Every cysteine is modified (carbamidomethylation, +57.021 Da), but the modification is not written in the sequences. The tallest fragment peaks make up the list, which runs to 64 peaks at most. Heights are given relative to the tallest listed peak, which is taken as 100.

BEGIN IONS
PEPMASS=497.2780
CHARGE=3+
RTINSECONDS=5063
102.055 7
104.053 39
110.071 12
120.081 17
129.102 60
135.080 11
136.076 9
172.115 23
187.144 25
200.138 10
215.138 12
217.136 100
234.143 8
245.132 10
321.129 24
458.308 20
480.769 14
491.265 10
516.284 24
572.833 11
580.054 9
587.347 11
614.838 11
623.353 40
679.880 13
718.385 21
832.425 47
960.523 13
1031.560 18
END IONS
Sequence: MLTLAKNMEVRAI
Chance of being right: 99%
Precursor mass error: -2.3 ppm; Share of listed intensity explained: 71%; Cleavages seen: 9 of 12; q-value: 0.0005; Source protein: 2',3'-cyclic-nucleotide 3'-phosphodiesterase (CNP, P09543); Location: 381-393; Measured neutral mass: 1488.812 Da; Specificity: one end was not made by the enzyme
Interpreted peaks:
  102.055 imm E
  104.053 imm M
  187.144 internal LT-CO
  200.138 internal AK
  215.138 internal LT
  217.136 a2
  245.132 b2
  458.308 y4
  480.769 y8^2
  516.284 y9^2
  572.833 y10^2
  587.347 y5
  614.838 y11-NH3^2
  623.353 y11^2
  679.880 b12^2
  718.385 y6
  832.425 y7
  960.523 y8
  1031.560 y9

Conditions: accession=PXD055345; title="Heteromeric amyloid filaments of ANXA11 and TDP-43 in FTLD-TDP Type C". The analysed material came from Homo sapiens. Recorded for this sample: material: prefrontal cortex, sarkosyl-insoluble filament extract; clinical group: FTLD-TDP type C; extract: sarkosyl-insoluble, chymotrypsin digest; fraction: 5. The peptides result from digestion with chymotrypsin. Setup: Q Exactive Plus, HCD.